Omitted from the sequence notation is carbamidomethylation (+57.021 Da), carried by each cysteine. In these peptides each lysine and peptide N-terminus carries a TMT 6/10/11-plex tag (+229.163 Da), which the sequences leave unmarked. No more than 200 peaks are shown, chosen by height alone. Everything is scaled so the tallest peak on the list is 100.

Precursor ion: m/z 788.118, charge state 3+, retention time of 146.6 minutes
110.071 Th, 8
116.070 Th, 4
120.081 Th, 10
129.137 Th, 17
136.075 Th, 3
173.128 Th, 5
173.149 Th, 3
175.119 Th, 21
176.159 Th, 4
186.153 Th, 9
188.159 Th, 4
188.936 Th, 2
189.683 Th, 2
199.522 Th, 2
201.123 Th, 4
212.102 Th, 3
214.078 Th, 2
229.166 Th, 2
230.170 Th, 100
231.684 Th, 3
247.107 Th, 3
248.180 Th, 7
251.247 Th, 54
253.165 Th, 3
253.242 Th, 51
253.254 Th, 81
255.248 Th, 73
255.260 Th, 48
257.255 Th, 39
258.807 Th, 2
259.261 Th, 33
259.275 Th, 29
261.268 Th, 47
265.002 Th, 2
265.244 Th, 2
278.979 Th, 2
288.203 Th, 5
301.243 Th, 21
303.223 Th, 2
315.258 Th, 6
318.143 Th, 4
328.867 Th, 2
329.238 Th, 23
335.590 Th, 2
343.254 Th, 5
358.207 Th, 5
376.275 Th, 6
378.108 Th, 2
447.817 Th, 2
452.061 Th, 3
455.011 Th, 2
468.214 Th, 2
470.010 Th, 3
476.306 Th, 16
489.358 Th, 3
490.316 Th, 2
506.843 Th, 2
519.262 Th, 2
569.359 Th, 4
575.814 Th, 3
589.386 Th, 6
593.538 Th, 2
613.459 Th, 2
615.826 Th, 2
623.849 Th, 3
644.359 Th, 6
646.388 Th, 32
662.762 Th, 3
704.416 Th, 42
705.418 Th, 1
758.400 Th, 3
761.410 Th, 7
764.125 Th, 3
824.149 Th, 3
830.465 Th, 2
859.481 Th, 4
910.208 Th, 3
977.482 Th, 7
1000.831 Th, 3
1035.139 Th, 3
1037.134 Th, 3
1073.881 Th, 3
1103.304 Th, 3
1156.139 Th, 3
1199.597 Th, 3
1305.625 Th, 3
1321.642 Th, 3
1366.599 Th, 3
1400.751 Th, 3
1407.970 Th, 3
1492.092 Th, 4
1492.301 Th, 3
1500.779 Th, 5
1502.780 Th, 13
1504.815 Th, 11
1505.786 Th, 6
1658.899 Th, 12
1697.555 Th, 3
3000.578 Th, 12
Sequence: VFLDPNKLSEDGTISLR (secure)
Modified residues: only the fixed ones; Intensity explained: 31%; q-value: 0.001; From protein: Prolyl endopeptidase (MGAL_10B066831, A0A8B6BMG3); Residues: 111-127; Species: Mytilus galloprovincialis; Precursor neutral mass: 2361.332 Da
Peak labels: 120.08 = imm. F; 129.14 = tag reporter; 175.12 = y1; 230.17 = cleaved tag; 288.20 = y2; 301.24 = a1; 329.24 = b1; 358.21 = y3-NH3; 476.31 = b2; 569.36 = int PNK; 589.39 = b3; 646.39 = y6; 704.42 = b4; 705.42 = b4 isotope; 761.41 = y7; 977.48 = y9; 1658.90 = y13

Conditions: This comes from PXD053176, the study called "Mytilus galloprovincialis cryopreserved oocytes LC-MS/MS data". The sample under study is from Mytilus galloprovincialis. Digestion enzyme: trypsin. The experiment used LTQ Orbitrap Elite as its mass spectrometer.